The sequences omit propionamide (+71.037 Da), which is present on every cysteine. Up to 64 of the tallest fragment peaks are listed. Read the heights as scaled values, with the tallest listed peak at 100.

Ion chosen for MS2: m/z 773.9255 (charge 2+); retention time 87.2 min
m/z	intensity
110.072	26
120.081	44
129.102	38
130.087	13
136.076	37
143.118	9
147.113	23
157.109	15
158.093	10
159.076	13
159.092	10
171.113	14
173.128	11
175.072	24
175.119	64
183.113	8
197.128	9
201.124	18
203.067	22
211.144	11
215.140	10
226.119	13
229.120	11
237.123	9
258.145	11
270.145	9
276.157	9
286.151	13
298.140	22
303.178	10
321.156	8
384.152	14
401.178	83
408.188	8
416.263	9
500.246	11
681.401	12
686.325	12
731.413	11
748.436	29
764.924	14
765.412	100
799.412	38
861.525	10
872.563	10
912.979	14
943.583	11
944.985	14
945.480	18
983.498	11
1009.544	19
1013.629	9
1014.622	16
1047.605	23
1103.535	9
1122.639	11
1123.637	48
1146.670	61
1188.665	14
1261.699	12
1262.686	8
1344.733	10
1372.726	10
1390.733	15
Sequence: REDVWLPLISYR - 0.99
Chemical formula: C72H111N19O19
Precursor error: +3.9 ppm
Taxon: Homo sapiens
Annotation:
| m/z | ion |
|---|---|
| 136.08 | imm(Y) |
| 157.11 | y1-H2O |
| 158.09 | y1-NH3 |
| 159.09 | imm(W) |
| 173.13 | int(IS-CO) |
| 175.12 | y1 |
| 183.11 | int(IS-H2O) |
| 201.12 | int(IS) |
| 211.14 | int(LP) |
| 286.15 | b2 |
| 321.16 | y2-NH3 |
| 384.15 | b3-NH3 |
| 401.18 | b3 |
| 408.19 | y3-NH3 |
| 500.25 | b4 |
| 686.33 | b5 |
| 731.41 | y6-NH3 |
| 748.44 | y6 |
| 764.92 | prec-H2O++ |
| 765.41 | prec-NH3++ |
| 799.41 | b6 |
| 861.53 | y7 |
| 1009.54 | b8 |
| 1047.61 | y8 |
| 1122.64 | b9 |
| 1146.67 | y9 |
| 1261.70 | y10 |
| 1344.73 | a11 |
| 1372.73 | b11 |
| 1390.73 | y11 |

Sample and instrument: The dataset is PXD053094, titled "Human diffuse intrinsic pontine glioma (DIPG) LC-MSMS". Derived from Homo sapiens. The sample was digested using trypsin. Spectra were acquired by HCD fragmentation; the instrument was Q Exactive HF.